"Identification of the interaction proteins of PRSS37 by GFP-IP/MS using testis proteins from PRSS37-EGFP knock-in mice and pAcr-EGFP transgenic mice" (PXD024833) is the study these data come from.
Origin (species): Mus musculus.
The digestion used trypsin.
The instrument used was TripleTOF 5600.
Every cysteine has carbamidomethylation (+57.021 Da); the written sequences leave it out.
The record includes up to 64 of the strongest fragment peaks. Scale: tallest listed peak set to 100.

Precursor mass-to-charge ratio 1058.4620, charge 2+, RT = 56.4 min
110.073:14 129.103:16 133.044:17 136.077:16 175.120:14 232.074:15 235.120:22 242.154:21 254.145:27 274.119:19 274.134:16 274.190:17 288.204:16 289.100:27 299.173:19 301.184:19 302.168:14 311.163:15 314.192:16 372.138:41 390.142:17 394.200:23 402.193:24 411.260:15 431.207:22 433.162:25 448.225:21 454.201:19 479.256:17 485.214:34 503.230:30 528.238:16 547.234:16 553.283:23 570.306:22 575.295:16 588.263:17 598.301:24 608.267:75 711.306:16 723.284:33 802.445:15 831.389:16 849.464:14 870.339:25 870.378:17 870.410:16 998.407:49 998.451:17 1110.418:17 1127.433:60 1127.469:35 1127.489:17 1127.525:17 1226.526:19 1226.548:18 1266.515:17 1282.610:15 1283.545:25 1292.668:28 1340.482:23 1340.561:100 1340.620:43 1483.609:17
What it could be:
1. LCAGTLCGGVEQFDCCLR (confidence 0.99)
Modifications: only the fixed ones | Formula: C85H138N26O29S4 | Share of listed intensity explained: 37% | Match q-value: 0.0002 | Organism: Mus musculus | Measured neutral mass: 2114.909 Da | Stretches of unproven order: L1-C2, A3-T5, L6-C7, Q12-F13
Explained peaks:
| m/z | ion |
|---|---|
| 133.044 | imm. C(cam) |
| 175.120 | y1+ |
| 274.119 | b2+ |
| 288.204 | y2+ |
| 390.142 | int CAGT |
| 431.207 | y3-NH3+ |
| 485.214 | b5-H2O+ |
| 503.230 | b5+ |
| 598.301 | b6-H2O+ |
| 608.267 | y4+ |
| 723.284 | y5+ |
| 998.407 | y7+ |
| 1110.418 | y8-NH3+ |
| 1127.469 | y8+ |
| 1226.526 | y9+ |
| 1266.515 | y10-NH3+ |
| 1283.545 | y10+ |
| 1340.561 | y11+ |